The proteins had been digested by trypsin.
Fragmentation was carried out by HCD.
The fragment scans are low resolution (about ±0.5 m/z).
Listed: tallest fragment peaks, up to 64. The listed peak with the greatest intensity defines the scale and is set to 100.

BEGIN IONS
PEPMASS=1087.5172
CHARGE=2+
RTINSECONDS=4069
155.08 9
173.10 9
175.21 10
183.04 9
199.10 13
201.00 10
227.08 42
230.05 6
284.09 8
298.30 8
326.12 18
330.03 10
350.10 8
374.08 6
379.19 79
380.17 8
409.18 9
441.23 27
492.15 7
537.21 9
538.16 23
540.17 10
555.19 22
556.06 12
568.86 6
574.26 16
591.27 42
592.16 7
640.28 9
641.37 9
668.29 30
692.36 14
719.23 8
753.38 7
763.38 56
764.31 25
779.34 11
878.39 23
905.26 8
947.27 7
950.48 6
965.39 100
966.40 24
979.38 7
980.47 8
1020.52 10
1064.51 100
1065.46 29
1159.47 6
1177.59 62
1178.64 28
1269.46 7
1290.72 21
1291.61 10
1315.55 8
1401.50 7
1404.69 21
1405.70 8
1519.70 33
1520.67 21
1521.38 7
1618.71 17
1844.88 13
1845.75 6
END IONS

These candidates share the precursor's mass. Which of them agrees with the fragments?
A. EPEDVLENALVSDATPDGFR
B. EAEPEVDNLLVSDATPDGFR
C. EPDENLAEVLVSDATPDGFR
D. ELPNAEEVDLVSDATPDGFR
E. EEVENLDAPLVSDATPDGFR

Option B. Looking at matched b and y ions, we get 10 for A, 17 for B, 11 for C, 11 for D and 9 for E.

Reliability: 0.99
Matched peaks:
y9 965.39
y10 1064.51
y3 379.19
y11 1177.59
y7 763.38
y5 591.27
y14 1519.70
y10 M+1 1065.46
y11 M+1 1178.64
y7 M+1 764.31
y9 M+1 966.40
y8 878.39
b5-H2O 538.16
y14 M+1 1520.67
y12 1290.72
y13 1404.69
y15 1618.71
y5-NH3 574.26
y6 692.36
y17 1844.88
y1 175.21
b2 201.00
y12 M+1 1291.61
b3 330.03
b2-H2O 183.04
b4-H2O 409.18
a2 173.10
b9-NH3 980.47
y13 M+1 1405.70
y3 M+1 380.17
y9-H2O 947.27
b9-H2O 979.38
y5 M+1 592.16
y11-H2O 1159.47
y17 M+1 1845.75